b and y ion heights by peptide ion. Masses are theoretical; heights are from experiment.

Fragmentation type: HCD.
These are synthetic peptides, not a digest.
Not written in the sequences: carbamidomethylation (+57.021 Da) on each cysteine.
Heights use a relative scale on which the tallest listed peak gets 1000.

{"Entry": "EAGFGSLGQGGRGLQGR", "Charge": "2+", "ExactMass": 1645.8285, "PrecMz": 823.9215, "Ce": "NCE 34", "mzs": [175.119,201.087,232.140,258.108,360.199,400.728,405.177,464.757,473.283,493.268,530.305,549.230,549.810,593.326,621.837,662.314,695.371,719.336,723.882,759.400,985.529,1098.613,1117.538,1242.666,1287.644,1415.703,1472.724], "intensities": [426,128,234,319,192,43,21,43,85,106,404,21,128,85,192,21,64,43,213,1000,64,21,106,64,43,43,149], "ion": ["y1","b2","y2","b3","y3","y8++","b4","y9++","y4","y10++","y5","b6","y11++","y12++","y13++","b7","y14++","b8","y15++","y16++","y10","y11","b12","y13","b14","b15","b16"]}

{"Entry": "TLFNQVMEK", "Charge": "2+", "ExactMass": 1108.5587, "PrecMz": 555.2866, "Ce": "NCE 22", "mzs": [147.113,215.139,276.155,362.207,407.196,448.221,476.250,504.763,506.264,604.309,634.323,703.377,748.366,895.434,963.460,1008.518], "intensities": [50,580,50,60,80,260,20,70,50,20,40,20,210,1000,10,20], "ion": ["y1","b2","y2","b3","y3","y7++","b4","y8++","y4","b5","y5","b6","y6","y7","b8","y8"]}

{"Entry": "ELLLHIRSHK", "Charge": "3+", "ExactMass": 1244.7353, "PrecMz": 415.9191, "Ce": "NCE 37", "mzs": [147.113,243.134,264.156,284.172,320.698,356.218,371.204,389.228,445.770,502.312,527.305,550.322,606.361,640.389,777.448,890.532], "intensities": [320,110,10,60,40,10,90,1000,370,140,270,20,30,660,360,60], "ion": ["y1","b2","y4++","y2","y5++","b3","y3","y6++","y7++","y8++","y4","b9++","b5","y5","y6","y7"]}

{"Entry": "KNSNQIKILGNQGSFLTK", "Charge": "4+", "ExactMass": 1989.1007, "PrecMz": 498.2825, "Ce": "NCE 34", "mzs": [147.113,222.614,243.145,248.160,254.660,286.643,298.176,330.177,343.185,361.245,390.716,404.235,407.233,435.922,463.775,465.928,508.313,520.317,548.827,572.279,589.332,595.345,605.849,652.366,653.380,685.363,780.425,813.458,926.542], "intensities": [506,36,60,1000,132,72,24,48,24,626,24,36,24,24,374,12,542,229,229,277,36,374,217,735,241,386,36,72,36], "ion": ["y1","b4++","b2","y2","y4++","b5++","y5++","b3","b6++","y3","y7++","b11+++","b7++","y12+++","b8++","b13+++","y4","b9++","b10++","b5","y11++","y5","b11++","y6","y12++","b6","y7","b7","b8"]}

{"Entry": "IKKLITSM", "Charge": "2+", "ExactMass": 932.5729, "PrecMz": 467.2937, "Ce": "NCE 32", "mzs": [150.058,237.090,242.186,338.138,370.281,392.768,410.752,451.222,483.365,564.306,596.449,692.401,697.497,784.529,820.496], "intensities": [1000,850,170,130,140,20,130,30,310,40,140,570,170,90,540], "ion": ["y1","y2","b2","y3","b3","b7++","y7++","y4","b4","y5","b5","y6","b6","b7","y7"]}

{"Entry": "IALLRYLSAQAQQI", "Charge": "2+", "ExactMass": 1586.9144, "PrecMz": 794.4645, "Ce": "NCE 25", "mzs": [132.102,185.128,260.160,298.213,388.219,459.256,501.311,565.340,567.398,587.315,600.859,658.352,664.888,728.917,730.461,745.384,843.545,930.577,1001.614,1021.531,1129.673,1177.632,1200.710,1290.716,1328.769], "intensities": [50,110,670,110,230,210,30,270,160,210,260,100,310,720,130,190,1000,410,710,50,920,90,850,50,980], "ion": ["y1","b2","y2","b3","y3","y4","b9++","b10++","b5","y5","b11++","y6","b12++","b13++","b6","y7","b7","b8","b9","y9","b10","y10","b11","y11","b12"]}